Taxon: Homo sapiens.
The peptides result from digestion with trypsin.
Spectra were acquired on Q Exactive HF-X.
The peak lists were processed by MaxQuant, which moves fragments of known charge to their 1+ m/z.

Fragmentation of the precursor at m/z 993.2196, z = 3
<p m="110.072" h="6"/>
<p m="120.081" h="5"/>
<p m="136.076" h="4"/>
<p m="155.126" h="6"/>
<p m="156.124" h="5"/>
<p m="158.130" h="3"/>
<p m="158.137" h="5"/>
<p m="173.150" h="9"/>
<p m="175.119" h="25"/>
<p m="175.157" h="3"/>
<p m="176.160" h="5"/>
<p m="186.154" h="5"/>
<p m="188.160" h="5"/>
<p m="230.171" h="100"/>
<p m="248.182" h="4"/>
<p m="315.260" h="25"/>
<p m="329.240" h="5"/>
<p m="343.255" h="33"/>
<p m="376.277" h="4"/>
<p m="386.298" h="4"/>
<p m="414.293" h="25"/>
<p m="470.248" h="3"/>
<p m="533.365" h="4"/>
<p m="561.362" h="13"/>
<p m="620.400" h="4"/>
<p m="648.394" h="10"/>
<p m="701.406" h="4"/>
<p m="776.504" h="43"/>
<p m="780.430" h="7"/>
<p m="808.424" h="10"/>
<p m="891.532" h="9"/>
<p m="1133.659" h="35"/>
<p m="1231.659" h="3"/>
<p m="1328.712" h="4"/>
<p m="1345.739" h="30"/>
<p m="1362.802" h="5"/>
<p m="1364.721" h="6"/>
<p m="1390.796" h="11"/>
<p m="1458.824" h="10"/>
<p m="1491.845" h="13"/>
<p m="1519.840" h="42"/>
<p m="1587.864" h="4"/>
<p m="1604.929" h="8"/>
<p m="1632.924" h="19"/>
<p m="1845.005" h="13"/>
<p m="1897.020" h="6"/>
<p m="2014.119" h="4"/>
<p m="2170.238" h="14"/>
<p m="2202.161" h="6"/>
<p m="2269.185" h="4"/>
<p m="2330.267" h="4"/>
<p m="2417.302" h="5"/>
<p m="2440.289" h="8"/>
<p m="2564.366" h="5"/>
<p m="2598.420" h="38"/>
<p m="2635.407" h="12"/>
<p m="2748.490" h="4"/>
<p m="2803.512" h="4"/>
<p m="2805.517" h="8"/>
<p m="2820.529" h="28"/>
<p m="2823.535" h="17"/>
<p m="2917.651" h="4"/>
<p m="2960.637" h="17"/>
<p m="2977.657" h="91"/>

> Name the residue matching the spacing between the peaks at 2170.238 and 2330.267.
Difference 160.029, in line with cysteine (C) with carbamidomethylation (residue mass 160.031).

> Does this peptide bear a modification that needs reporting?
Reportable modification: yes; a TMT 6/10/11-plex tag on the N-terminus, carbamidomethylation on C5, a TMT 6/10/11-plex tag on K8 and a TMT 6/10/11-plex tag on K18.

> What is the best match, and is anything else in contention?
{"[TMT6plex]-IAFSC[Carbamidomethyl]PQK[TMT6plex]ELPDLEDLMK[TMT6plex]R": 0.99}

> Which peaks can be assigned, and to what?
ion	m/z
F immonium	120.08
y1	175.12
whole tag	230.17
a1	315.26
b1	343.26
a2	386.30
b2	414.29
a3	533.37
b3	561.36
a4	620.40
b4	648.39
y4	776.50
a5	780.43
b5	808.42
y5	891.53
y7	1133.66
y8-NH3	1231.66
y9-NH3	1328.71
y9	1345.74
a8	1362.80
b8	1390.80
y10	1458.82
a9	1491.85
b9	1519.84
y11	1587.86
a10	1604.93
b10	1632.92
b12	1845.01
y14	2170.24
b15	2202.16
y15	2330.27
y16	2417.30
y17	2564.37
y18	2635.41
precursor	2977.66

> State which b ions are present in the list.
b1, b2, b3, b4, b5, b8, b9, b10, b12 and b15.